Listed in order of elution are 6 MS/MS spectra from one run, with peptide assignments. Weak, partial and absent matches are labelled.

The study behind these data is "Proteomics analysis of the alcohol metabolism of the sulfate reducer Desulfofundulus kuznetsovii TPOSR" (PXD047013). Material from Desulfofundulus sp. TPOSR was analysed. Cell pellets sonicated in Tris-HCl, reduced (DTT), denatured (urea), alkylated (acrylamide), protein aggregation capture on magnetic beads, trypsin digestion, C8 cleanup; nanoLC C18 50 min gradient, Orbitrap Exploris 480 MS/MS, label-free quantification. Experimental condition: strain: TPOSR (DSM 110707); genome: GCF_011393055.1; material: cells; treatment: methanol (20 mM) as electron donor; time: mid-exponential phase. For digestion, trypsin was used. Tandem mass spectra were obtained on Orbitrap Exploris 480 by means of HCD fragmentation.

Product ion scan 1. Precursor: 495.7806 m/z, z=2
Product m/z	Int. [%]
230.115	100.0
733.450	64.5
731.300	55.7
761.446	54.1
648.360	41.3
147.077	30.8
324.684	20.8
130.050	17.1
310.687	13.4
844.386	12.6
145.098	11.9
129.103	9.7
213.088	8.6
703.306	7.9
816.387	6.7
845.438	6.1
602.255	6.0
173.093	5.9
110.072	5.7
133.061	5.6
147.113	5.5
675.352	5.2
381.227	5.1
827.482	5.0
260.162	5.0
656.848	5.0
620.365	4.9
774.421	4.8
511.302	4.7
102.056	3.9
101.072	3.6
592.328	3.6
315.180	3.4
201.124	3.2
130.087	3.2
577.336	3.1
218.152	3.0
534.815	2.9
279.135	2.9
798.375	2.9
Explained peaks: Imm-H at 110.07, y1 at 133.06, y2-NH3 at 213.09, y2 at 230.12, b3 at 315.18, b6²⁺ at 324.68, b7²⁺ at 381.23, b5 at 511.30, a6 at 620.37, b6 at 648.36, a7 at 733.45, b7 at 761.45
Best match: GTRPVHIPN
Probability correct: 98%
Formula: C43H71N15O12
Calculated monoisotopic mass: 989.5407 Da
Explained intensity: 56%
Neutral mass: 989.547 Da

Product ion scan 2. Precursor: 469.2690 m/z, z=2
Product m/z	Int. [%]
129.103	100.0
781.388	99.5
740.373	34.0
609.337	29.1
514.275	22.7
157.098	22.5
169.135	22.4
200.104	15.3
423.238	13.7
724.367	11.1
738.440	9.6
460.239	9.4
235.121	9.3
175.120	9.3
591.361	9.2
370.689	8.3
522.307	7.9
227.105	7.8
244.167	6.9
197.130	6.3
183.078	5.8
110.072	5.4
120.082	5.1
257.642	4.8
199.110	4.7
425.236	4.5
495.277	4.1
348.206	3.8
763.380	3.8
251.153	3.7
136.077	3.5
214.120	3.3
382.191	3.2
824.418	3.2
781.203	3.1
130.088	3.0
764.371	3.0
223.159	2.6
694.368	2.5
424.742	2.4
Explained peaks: Imm-H at 110.07, Imm-F at 120.08, y1-H2O at 129.10, y1-NH3 at 130.09, b2-NH3 at 183.08, b2 at 200.10, y2 at 244.17, y7-NH3²⁺ at 425.24, y5 at 591.36, b6 at 694.37, y6 at 738.44
Best match: AQFPHLPK
Probability correct: 50%
Neutral mass: 936.523 Da

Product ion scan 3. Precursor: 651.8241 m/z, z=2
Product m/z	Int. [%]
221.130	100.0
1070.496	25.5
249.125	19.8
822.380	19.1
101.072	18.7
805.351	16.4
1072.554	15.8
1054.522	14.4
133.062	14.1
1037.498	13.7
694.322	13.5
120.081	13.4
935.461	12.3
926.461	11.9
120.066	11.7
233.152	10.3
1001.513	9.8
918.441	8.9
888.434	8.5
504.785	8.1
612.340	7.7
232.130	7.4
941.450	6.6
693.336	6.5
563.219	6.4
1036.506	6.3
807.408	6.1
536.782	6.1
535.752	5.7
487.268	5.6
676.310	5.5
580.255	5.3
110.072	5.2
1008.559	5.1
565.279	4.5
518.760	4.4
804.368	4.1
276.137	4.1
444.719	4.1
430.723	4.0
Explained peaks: Imm-Q at 101.07, Imm-H at 110.07, y1 at 120.07, Imm-F at 120.08, a2 at 221.13, y2 at 233.15, b2 at 249.13, int. FQ at 276.14, y9-H2O²⁺ at 518.76, b9²⁺ at 535.75, y5 at 612.34, y8 at 926.46, b8 at 941.45, y9-H2O at 1036.51, y9-NH3 at 1037.50, y9 at 1054.52, b9 at 1070.50
Best match: TFQDQAHLEIT
Probability correct: 99%
Formula: C57H87N15O20
Calculated monoisotopic mass: 1301.6252 Da
Explained intensity: 59%
Neutral mass: 1301.634 Da

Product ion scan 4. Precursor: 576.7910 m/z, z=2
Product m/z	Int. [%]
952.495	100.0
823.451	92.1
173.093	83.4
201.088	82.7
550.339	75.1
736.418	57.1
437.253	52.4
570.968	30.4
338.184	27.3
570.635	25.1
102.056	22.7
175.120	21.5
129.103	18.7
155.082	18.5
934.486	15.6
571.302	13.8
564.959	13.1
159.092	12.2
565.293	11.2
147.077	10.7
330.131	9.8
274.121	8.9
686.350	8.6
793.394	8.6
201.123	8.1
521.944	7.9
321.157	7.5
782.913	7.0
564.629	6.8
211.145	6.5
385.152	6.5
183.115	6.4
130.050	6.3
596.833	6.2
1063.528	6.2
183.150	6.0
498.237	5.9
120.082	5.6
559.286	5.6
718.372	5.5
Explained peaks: Imm-E at 102.06, Imm-W at 159.09, a2 at 173.09, y1 at 175.12, b2 at 201.09, int. SW at 274.12, y2-NH3 at 321.16, b3 at 330.13, y2 at 338.18, y3 at 437.25, y4 at 550.34, y5 at 736.42, y6 at 823.45, y7-H2O at 934.49, y7 at 952.50, y8-H2O at 1063.53
Best match: AEESWIVYR
Probability correct: 99%
Formula: C53H77N13O16
Calculated monoisotopic mass: 1151.5611 Da
Explained intensity: 73%
Neutral mass: 1151.567 Da

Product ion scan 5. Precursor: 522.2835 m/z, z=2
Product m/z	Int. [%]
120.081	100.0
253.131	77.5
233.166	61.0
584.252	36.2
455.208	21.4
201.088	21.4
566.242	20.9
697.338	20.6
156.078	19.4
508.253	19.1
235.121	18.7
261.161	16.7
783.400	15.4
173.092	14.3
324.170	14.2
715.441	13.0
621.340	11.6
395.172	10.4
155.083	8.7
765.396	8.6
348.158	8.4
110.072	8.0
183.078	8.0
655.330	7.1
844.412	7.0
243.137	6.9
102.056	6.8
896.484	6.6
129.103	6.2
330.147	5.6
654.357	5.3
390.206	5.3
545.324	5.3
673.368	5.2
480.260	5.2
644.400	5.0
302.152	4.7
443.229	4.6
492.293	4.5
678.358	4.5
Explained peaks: Imm-E at 102.06, Imm-H at 110.07, Imm-F at 120.08, a2 at 233.17, b2 at 261.16, b3 at 390.21, b4-H2O at 443.23, y7 at 654.36, b6 at 655.33, y8-H2O at 765.40, y8 at 783.40, y9 at 896.48
Best match: FLEAGHILGS
Probability correct: 75%
Neutral mass: 1042.552 Da

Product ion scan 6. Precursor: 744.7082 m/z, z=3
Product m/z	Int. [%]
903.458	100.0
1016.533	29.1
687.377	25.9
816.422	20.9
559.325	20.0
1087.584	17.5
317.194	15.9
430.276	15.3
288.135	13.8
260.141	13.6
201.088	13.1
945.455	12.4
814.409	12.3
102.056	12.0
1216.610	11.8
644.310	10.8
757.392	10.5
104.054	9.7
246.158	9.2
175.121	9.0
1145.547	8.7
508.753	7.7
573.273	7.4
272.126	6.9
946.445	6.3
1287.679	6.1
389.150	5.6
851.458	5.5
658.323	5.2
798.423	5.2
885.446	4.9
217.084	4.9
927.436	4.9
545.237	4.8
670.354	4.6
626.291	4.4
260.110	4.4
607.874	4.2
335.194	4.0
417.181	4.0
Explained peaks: Imm-E at 102.06, Imm-M at 104.05, y1 at 175.12, int. AE at 201.09, int. SE at 217.08, y2 at 246.16, a2 at 260.14, int. AEA at 272.13, b2 at 288.14, y3 at 317.19, y6-H2O²⁺ at 335.19, int. GMAE at 389.15, b3 at 417.18, y4 at 430.28, b4 at 545.24, y5 at 559.33, b5-H2O at 626.29, b5 at 644.31, y6-NH3 at 670.35, y6 at 687.38, b6 at 757.39, y7-H2O at 798.42, b7 at 814.41, y7 at 816.42, y8-H2O at 885.45, y8 at 903.46, b8-H2O at 927.44, b8 at 945.46, y9 at 1016.53, y10 at 1087.58, b10 at 1145.55, y11 at 1216.61, y12 at 1287.68
Best match: TWEQVLGMAEAISEQELAAR
Probability correct: 99%
Formula: C96H154N26O33S
Calculated monoisotopic mass: 2231.0892 Da
Explained intensity: 92%
Neutral mass: 2231.103 Da